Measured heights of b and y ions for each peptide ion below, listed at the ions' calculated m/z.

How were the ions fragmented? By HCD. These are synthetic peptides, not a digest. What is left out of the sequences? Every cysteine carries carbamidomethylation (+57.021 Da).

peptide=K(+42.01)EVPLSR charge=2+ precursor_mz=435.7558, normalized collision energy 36
175.119 22 y1
236.648 4 y4++
262.151 7 y2
300.155 39 b2
375.235 6 y3
399.224 8 b3
472.288 100 y4
571.356 59 y5
700.399 25 y6

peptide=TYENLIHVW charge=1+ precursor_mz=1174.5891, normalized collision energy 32
265.118 13 b2
304.166 14 y2
394.161 12 b3
441.224 100 y3
508.204 24 b4
554.309 16 y4
621.288 78 b5
734.372 28 b6
871.431 99 b7
970.499 50 b8

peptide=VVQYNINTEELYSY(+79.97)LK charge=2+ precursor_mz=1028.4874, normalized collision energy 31
147.113 15 y1
199.144 34 b2
327.203 92 b3
490.266 40 b4
717.393 44 b6
753.322 38 y5
866.406 36 y6
1124.491 16 y8
1225.539 43 y9
1339.582 100 y10
1452.666 36 y11
1566.709 16 y12
1729.772 16 y13

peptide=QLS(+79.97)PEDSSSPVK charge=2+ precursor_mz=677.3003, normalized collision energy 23
147.113 22 y1
242.150 35 b2
343.234 29 y3
409.148 39 b3
430.266 15 y4
473.230 31 y9++
517.298 14 y5
556.729 14 y10++
604.330 34 y6
719.357 30 y7
848.400 15 y8
945.452 100 y9
1112.451 48 y10

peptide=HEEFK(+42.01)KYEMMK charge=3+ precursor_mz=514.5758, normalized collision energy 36
147.113 100 y1
267.109 90 b2
278.153 43 y2
396.151 50 b3
409.194 45 y3
415.201 6 y6++
502.745 33 b7++
538.236 32 y4
543.220 46 b4
567.267 39 b8++
573.788 8 y8++
632.787 11 b9++
701.300 46 y5
713.325 66 b5
829.395 35 y6

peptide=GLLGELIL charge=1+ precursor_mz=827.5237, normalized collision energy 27
171.113 7 b2
245.186 7 y2
284.197 25 b3
341.218 21 b4
358.270 2 y3
470.261 69 b5
487.313 2 y4
544.334 1 y5
583.345 100 b6
657.418 3 y6
696.429 31 b7